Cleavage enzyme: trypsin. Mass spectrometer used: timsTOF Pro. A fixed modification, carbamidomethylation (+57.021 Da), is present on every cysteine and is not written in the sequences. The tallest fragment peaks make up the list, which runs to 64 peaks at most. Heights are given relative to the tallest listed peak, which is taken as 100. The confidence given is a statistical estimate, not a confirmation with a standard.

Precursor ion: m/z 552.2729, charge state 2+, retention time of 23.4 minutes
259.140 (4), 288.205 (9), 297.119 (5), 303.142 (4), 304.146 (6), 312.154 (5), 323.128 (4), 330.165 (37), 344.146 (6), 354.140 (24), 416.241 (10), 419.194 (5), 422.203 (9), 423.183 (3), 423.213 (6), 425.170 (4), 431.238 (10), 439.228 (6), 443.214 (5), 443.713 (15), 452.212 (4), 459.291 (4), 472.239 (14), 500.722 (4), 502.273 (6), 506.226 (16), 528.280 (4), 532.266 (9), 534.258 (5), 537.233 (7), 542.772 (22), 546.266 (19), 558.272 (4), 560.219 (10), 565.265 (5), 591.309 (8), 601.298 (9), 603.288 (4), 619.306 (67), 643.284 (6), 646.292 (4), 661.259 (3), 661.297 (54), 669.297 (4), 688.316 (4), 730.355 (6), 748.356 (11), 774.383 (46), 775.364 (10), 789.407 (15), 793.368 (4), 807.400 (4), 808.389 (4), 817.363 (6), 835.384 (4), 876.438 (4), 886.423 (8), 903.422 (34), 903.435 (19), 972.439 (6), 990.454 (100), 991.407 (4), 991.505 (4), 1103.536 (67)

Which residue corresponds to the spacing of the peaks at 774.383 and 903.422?
Gap: 129.039 | Match: glutamate (E) | Residue mass: 129.043

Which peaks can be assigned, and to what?
y2 +FH: 303.142
y3 +K: 431.238
y4 +D: 546.266
y5 +D: 661.297
y6 +I: 774.383
y7 +E: 903.422
y7^2: 452.212
y8 +S: 990.454
b3 +ISE: 330.165
b5 +ID: 558.272
y5-H2O: 643.284
y7-H2O^2: 443.214
y8-H2O: 972.439
b3-H2O: 312.154
p: 1103.536
internal IDD: 344.146
internal IDDK: 472.239
internal DDKF: 506.226

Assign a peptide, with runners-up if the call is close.
ISEIDDKFH (high)

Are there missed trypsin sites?
Missed cleavages: 1; C-terminal to K7.

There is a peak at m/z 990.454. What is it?
m/z 990.454 is identified as y8, representing the last 8 residues (SEIDDKFH), charge 1+.